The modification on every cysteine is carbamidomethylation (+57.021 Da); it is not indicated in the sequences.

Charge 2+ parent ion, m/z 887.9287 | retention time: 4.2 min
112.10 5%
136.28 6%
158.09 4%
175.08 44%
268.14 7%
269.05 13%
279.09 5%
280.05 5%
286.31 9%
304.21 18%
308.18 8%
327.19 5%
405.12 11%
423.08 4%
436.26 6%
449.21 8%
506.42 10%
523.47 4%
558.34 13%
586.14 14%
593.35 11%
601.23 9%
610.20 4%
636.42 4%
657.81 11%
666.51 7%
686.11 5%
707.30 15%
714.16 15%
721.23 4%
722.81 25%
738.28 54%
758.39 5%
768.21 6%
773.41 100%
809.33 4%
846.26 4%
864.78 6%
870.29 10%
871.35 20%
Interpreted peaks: 158.09 y(1)-NH3 | 175.08 y(1) | 304.21 y(2) | 601.23 y(5) | 666.51 y(12)²⁺ | 721.23 y(6)-NH3 | 722.81 y(13)²⁺ | 738.28 y(6) | 768.21 b(8)
Best match: ASGDLPARPGDHPAEER
Confidence: 0.99
Modifications: none | Elemental formula: C73H115N25O27 | Monoisotopic mass: 1773.8394 Da | Precursor error: +1.9 ppm | Matched intensity: 33% | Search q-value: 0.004 | Order taken from the database: A1-D4, P6-R8, P9-D11, P13-E15

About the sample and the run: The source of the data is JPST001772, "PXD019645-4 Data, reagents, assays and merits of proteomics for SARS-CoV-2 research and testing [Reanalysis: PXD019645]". Proteins were subjected to digestion with trypsin. Instrument = Orbitrap Fusion Lumos. Fragment m/z values are accurate only to about 0.5.